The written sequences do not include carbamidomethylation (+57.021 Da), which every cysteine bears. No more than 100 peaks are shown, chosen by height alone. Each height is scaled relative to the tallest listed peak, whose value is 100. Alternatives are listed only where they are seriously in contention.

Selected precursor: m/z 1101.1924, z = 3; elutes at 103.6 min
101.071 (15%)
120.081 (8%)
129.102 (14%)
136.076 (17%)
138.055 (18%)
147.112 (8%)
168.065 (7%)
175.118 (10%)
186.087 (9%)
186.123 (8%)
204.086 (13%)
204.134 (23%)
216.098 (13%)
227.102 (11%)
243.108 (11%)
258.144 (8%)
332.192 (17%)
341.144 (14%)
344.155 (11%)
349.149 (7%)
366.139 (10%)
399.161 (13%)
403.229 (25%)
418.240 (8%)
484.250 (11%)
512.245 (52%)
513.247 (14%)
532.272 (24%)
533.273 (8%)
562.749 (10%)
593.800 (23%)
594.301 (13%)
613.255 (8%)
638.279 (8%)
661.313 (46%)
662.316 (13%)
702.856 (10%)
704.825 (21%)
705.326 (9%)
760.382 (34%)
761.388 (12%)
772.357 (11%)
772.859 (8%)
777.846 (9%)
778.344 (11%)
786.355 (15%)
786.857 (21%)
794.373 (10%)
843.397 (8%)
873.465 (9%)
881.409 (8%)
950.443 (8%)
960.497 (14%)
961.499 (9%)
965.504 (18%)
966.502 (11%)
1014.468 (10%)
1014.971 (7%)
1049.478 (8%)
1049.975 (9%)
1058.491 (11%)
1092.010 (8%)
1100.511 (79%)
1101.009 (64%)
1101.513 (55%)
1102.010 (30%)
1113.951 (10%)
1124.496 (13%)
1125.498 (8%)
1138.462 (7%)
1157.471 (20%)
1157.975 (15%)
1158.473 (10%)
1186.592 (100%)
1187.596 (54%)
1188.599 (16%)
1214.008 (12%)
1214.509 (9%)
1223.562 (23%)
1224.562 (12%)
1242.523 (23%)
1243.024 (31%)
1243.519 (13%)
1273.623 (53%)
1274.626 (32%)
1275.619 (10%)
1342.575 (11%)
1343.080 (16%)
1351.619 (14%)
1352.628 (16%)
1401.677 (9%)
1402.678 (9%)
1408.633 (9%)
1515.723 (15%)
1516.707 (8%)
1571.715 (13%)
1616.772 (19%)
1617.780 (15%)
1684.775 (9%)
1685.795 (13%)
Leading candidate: SSSHLPANSQDVQGYITNQSPESIVEEAQGK via the M+1 peak
ID confidence: 90%
Runners-up: none in contention
Formula: C138H218N40O54; Theoretical neutral mass: 3299.5542 Da; Explained intensity: 64%; Source protein: Ankyrin repeat domain-containing protein 17 (ANKRD17, O75179); Species: Homo sapiens; Precursor neutral mass: 3300.555 Da (M+1 peak)
Assigned peaks: 101.071 immonium Q, 129.102 y1-H2O, 136.076 immonium Y, 147.112 y1, 186.087 internal-AN, 186.123 y2-H2O, 204.134 y2, 216.098 internal-SQ, 227.102 internal-PE, 243.108 internal-NQ, 332.192 y3, 344.155 internal-TNQ, 349.149 internal-QGY, 399.161 b4, 403.229 y4, 484.250 a5, 512.245 b5, 513.247 b5 isotope, 532.272 y5, 533.273 y5 isotope, 562.749 b11++, 593.800 y11++, 594.301 y11++ isotope, 613.255 internal-PANSQD, 661.313 y6, 662.316 y6 isotope, 704.825 b14++, 705.326 b14++ isotope, 760.382 y7, 761.388 y7 isotope, 777.846 b15-NH3++, 778.344 b15-NH3++ isotope, 786.355 b15++, 786.857 b15++ isotope, 794.373 b8, 873.465 y8, 881.409 b9, 950.443 b18++, 960.497 y9, 961.499 y9 isotope, 1014.468 b19++, 1014.971 b19++ isotope, 1049.478 b20-NH3++, 1049.975 b20-NH3++ isotope, 1124.496 b11, 1125.498 b11 isotope, 1186.592 y11, 1187.596 y11 isotope, 1188.599 y11 2nd isotope, 1223.562 b12, 1224.562 b12 isotope, 1273.623 y12, 1274.626 y12 isotope, 1275.619 y12 2nd isotope, 1351.619 b13, 1352.628 b13 isotope, 1401.677 y13, 1402.678 y13 isotope, 1408.633 b14, 1515.723 y14, 1571.715 b15, 1616.772 y15, 1617.780 y15 isotope, 1684.775 b16

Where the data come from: Species: Homo sapiens. Sample conditions: method: strong cation exchange fractionation; extract: strong cation exchange peptide fraction; fraction: SCX fraction 4. Enzyme used for proteolysis: trypsin. Dissociation method: HCD.